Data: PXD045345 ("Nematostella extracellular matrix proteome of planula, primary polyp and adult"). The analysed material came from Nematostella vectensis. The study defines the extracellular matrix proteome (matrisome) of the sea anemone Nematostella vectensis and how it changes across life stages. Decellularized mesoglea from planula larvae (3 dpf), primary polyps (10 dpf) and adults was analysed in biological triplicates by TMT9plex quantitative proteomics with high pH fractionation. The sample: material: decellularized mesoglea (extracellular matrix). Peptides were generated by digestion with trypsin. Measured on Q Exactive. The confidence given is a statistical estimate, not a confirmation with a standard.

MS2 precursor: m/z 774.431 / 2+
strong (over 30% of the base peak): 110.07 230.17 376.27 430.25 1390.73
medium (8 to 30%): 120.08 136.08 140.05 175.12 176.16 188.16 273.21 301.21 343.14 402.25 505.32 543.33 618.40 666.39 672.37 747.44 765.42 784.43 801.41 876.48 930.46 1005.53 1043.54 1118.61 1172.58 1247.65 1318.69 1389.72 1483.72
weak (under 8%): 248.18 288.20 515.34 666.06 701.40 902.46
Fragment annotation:
m/z 376.27: y1
m/z 505.32: y2
m/z 618.40: y3
m/z 747.44: y4
m/z 876.48: y5
m/z 1005.53: y6
m/z 1118.61: y7
m/z 1247.65: y8
m/z 301.21: b1
m/z 430.25: b2
m/z 543.33: b3
m/z 672.37: b4
m/z 801.41: b5
m/z 930.46: b6
m/z 1043.54: b7
m/z 1172.58: b8
m/z 273.21: a1
m/z 402.25: a2
m/z 515.34: a3
m/z 902.46: a6
m/z 765.42: precursor-H2O++
m/z 230.17: intact tag
Best match: [TMT6plex]-AEIEEELEK[TMT6plex]
Confidence: 99%
Also possible: none found
Calculated monoisotopic mass: 1546.8496 Da; Intensity explained: 62%; Backbone bonds with an ion: 8 of 8; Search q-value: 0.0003; Protein match: Pinin (NEMVEDRAFT_v1g232373, A7RWZ2); Species: Nematostella vectensis; Stretches of unproven order: none